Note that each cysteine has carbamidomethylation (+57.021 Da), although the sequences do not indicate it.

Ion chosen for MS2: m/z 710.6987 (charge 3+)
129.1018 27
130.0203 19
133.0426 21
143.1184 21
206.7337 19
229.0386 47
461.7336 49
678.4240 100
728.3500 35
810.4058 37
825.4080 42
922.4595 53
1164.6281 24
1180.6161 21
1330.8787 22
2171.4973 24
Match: RPELQEGPLSTPPPPGDTGGK, probability 0.60
Ion assignments: 728.35 y8, 825.41 y9, 922.46 y10, 461.73 y10(2+), 810.41 b7, 129.10 y1-H2O

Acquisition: Sample organism: Homo sapiens. Sample details: material: frontal cortex; clinical group: Alzheimer's disease. Proteins were cut into peptides with trypsin. The spectra come from Orbitrap Eclipse, and fragmentation was by HCD.